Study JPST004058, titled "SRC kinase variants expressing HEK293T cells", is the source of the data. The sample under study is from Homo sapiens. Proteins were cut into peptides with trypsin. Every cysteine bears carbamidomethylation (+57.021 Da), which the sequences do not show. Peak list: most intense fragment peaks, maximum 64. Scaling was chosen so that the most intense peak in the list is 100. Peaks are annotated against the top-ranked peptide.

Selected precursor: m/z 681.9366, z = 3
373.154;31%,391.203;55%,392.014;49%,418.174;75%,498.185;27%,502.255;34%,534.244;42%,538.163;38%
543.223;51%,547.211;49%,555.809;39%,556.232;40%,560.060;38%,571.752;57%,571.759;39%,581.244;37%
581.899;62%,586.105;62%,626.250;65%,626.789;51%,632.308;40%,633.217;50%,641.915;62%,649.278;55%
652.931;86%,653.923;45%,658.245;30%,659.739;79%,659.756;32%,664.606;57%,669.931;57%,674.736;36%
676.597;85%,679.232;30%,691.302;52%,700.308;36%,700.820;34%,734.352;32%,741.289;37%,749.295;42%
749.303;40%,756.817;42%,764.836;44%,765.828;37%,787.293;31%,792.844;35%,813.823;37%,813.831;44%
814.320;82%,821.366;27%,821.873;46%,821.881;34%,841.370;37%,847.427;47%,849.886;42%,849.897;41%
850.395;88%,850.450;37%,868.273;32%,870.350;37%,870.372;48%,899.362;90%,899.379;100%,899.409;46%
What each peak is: y(8)++ 556.232, y(11)++ +EQE 749.295, y(12)++ +E 813.823, y(13)++ +L 870.350, b(4)+ 418.174, b(5)+ +E 547.211, y(9)-H3PO4++ 571.759, y(11)-H3PO4++ 700.308, y(12)-H3PO4++ 764.836, y(13)-H3PO4++ 821.366, y(14)-H3PO4++ 849.886, b(6)-H2O+ 658.245, b(7)-NH3+ 787.293, parent-H3PO4+++ 649.278, y(13)-H3PO4++ isotope 821.873
Sequence: SCGLEEQES[+79.9663]PHEVCFR - 0.90
Modified residues: phosphorylation on S9; Formula: C80H123N24O33PS2; Calculated monoisotopic mass: 2042.7863 Da; Mass error: +0.8 ppm; Backbone bonds with an ion: 4 of 15; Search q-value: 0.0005; Observed mass: 2042.788 Da; Order not shown by the fragments: S1-G3, E6-E8, S9-R16